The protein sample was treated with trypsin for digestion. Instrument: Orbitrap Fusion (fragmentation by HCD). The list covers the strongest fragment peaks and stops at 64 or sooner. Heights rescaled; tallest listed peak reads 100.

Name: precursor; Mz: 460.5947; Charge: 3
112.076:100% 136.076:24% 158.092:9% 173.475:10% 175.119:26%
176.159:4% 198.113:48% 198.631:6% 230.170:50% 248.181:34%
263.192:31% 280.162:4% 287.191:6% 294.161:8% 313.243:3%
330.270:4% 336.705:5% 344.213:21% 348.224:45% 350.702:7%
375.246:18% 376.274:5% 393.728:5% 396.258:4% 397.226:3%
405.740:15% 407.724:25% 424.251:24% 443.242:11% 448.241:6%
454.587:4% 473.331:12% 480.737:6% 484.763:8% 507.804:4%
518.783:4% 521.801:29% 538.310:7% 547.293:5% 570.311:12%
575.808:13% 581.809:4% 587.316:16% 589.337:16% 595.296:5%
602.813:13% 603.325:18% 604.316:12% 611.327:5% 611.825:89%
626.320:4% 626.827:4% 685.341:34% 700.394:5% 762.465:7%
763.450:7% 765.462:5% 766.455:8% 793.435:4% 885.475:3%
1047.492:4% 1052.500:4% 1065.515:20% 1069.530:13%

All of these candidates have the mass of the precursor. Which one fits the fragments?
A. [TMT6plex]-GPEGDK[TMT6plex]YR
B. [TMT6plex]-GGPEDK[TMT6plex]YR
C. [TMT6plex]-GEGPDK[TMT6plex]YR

Chosen: B ([TMT6plex]-GGPEDK[TMT6plex]YR).

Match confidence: confident, 98%
Labelled peaks:
* 230.170 = intact tag
* 348.224 = y3++
* 685.341 = b5
* 521.801 = b6++
* 175.119 = y1
* 136.076 = Y immonium
* 344.213 = b2
* 603.325 = b7++
* 405.740 = y4++
* 570.311 = b4
* 158.092 = y1-NH3
* 287.191 = b1
* 547.293 = y7++
* 454.587 = parent-H2O+++
* 518.783 = y6++
* 793.435 = y4-NH3
* 397.226 = y4-NH3++